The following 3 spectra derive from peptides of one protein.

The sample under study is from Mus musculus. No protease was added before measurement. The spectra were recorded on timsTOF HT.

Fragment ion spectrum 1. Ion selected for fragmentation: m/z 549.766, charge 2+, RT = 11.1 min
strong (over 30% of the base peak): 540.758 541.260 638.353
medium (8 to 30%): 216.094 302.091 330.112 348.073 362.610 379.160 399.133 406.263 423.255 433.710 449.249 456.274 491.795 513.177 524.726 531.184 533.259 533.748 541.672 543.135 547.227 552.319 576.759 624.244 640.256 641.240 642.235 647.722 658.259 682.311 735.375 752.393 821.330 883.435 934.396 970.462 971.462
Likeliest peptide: QSMNSQYLK, secure, 99%
Peaks accounted for: 216.094 b2, 330.112 b3-NH3, 379.160 int. SQY, 423.255 y3, 433.710 y7-NH3++, 531.184 b5-NH3, 540.758 precursor-H2O++, 541.260 precursor-NH3++, 638.353 y5, 658.259 b6-H2O, 735.375 y6-NH3, 752.393 y6, 821.330 b7-H2O, 883.435 y7, 934.396 b8-H2O, 970.462 y8

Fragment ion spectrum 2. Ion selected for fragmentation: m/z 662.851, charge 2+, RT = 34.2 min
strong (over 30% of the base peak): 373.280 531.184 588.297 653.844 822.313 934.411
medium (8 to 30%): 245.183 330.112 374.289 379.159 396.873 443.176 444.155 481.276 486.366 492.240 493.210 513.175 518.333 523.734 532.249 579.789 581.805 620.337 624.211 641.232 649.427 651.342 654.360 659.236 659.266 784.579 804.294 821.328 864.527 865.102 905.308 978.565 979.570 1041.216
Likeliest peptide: QSMNSQYLKLL, secure, 99%
Peaks accounted for: 245.183 y2, 330.112 b3-NH3, 373.280 y3, 379.159 int. SQY, 443.176 b4-H2O, 444.155 b4-NH3, 481.276 y8-NH3++, 486.366 y4, 518.333 int. YLKL, 531.184 b5-NH3, 532.249 b9-NH3++, 588.297 b10-H2O++, 649.427 y5, 653.844 precursor-H2O++, 659.236 b6-NH3, 821.328 b7-H2O, 822.313 b7-NH3, 864.527 y7, 934.411 b8-H2O, 978.565 y8

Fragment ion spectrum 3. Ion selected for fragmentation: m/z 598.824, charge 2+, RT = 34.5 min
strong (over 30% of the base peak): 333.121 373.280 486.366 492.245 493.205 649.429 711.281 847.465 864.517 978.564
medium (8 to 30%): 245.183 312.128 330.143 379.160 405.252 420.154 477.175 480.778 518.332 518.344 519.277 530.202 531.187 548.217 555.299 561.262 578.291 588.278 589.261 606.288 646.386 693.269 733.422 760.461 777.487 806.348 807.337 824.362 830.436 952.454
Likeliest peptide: SMNSQYLKLL, secure, 99%
Peaks accounted for: 245.183 y2, 312.128 int. NSQ-H2O, 330.143 int. NSQ, 333.121 b3, 373.280 y3, 379.160 int. SQY, 405.252 int. YLK, 420.154 b4, 480.778 y8-H2O++, 486.366 y4, 492.245 int. SQYL, 493.205 int. NSQY, 518.332 int. YLKL, 530.202 b5-H2O, 531.187 b5-NH3, 548.217 b5, 555.299 y9++, 649.429 y5, 693.269 b6-H2O, 711.281 b6, 760.461 y6-NH3, 777.487 y6, 806.348 b7-H2O, 807.337 b7-NH3, 824.362 b7, 864.517 y7, 952.454 b8, 978.564 y8

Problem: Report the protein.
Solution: Lysosomal protective protein (Ctsa, P16675).

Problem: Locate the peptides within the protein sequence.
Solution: QSMNSQYLK (369-377), QSMNSQYLKLL (369-379), SMNSQYLKLL (370-379).

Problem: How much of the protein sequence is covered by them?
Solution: 2%, that is 11 of 474 residues.